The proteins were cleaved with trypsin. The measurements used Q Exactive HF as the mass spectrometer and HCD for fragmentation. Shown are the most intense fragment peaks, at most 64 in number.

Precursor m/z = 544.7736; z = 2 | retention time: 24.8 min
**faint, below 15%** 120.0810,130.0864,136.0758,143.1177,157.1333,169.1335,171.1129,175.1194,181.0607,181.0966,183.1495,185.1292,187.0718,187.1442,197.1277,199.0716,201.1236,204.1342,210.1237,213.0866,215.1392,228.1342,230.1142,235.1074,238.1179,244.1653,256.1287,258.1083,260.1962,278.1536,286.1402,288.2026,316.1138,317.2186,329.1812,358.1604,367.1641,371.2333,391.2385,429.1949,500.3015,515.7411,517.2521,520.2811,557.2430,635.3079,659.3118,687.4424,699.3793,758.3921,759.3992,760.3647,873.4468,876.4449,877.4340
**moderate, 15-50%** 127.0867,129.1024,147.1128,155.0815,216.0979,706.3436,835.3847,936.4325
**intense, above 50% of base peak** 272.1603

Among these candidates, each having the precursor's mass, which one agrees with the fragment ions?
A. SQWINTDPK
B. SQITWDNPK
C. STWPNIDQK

B = SQITWDNPK. Series b and y, matched ions: 4 for A, 7 for B and 1 for C.

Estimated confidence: confident, 99%
Fragment matches: y1 = 147.1128, y2 = 244.1653, y5 = 659.3118, y6 = 760.3647, y7 = 873.4468, b2 = 216.0979, b3 = 329.1812, y1-H2O = 129.1024, y1-NH3 = 130.0864, b2-NH3 = 199.0716
Probably co-isolated: GPTEADELMK [z=2] - b2 = 155.0815, b3 = 256.1287, y2 = 278.1536, y3 = 391.2385, y4 = 520.2811, y5 = 635.3079, y6 = 706.3436, y7 = 835.3847, y8 = 936.4325